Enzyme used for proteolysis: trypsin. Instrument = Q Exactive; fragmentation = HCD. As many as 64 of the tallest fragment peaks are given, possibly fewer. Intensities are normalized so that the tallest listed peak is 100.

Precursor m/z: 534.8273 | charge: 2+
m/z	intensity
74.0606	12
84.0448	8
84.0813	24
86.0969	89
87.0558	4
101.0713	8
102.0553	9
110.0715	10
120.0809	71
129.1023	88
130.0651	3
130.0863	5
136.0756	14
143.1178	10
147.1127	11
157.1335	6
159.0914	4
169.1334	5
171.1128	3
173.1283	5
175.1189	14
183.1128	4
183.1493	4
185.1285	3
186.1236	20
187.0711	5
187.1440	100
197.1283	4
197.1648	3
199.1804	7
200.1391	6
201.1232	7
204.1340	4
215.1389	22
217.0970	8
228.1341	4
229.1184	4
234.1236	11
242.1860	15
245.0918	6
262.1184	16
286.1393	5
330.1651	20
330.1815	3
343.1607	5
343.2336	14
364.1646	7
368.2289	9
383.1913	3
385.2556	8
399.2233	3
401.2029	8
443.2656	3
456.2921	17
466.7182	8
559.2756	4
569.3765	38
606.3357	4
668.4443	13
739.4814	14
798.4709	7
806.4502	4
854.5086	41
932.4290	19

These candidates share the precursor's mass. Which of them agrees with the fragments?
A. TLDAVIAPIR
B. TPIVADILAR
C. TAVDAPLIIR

A
Matches (b and y ions) = 10 for A, 1 for B and 1 for C.

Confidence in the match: 0.99
Fragment ions: {"187.1440": "a2", "86.0969": "imm(L/I)", "854.5086": "y8", "569.3765": "y5", "215.1389": "b2", "330.1651": "b3", "456.2921": "y4", "175.1189": "y1", "739.4814": "y7", "668.4443": "y6", "74.0606": "a1", "143.1178": "int(AV-CO)", "368.2289": "y3-NH3", "401.2029": "b4", "385.2556": "y3", "201.1232": "int(LD-CO)", "157.1335": "int(IA-CO)", "286.1393": "int(DAV)", "187.0711": "int(DA)", "229.1184": "int(LD)", "197.1283": "b2-H2O", "171.1128": "int(AV)", "383.1913": "b4-H2O", "399.2233": "int(LDAV)", "185.1285": "int(IA)"}